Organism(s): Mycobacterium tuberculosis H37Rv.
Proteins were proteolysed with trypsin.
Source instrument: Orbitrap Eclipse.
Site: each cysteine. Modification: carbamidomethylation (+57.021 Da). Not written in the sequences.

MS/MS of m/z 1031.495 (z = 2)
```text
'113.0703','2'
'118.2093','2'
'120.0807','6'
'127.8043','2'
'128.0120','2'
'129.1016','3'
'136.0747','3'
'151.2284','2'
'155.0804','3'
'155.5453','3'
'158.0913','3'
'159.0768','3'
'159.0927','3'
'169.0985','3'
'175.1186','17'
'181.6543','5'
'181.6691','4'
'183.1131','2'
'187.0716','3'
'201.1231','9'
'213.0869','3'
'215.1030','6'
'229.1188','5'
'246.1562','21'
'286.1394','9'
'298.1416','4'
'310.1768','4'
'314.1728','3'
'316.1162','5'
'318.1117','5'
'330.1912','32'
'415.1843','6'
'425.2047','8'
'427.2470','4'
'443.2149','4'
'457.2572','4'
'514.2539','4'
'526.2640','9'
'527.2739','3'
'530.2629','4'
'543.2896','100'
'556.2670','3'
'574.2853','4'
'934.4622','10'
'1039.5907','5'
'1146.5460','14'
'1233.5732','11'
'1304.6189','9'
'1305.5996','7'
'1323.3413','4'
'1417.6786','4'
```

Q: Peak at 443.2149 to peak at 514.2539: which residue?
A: Taking the difference yields 71.0390, in agreement with alanine (A), residue mass 71.0371.

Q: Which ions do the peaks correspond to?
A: {"y1": 175.1186, "y2": 246.1562, "y5": 543.2896, "y8": 934.4622, "y10": 1146.5460, "y11": 1233.5732, "y12": 1304.6189, "y13": 1417.6786, "b2": 229.1188, "b4": 443.2149, "b5": 514.2539, "y1-NH3": 158.0913, "y5-NH3": 526.2640, "b3-H2O": 310.1768, "b4-H2O": 425.2047, "a2": 201.1231, "int(AS)": 159.0768, "int(PA)": 169.0985, "int(DA)": 187.0716, "int(PD)": 213.0869, "int(VD)": 215.1030, "int(VDA)": 286.1394, "int(PAE)": 298.1416, "int(VVD)": 314.1728, "int(DAM)": 318.1117, "Imm-Y": 136.0747}

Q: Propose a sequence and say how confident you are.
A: EVVDAMLASPDYLDPAEAR
How sure: firm, 99%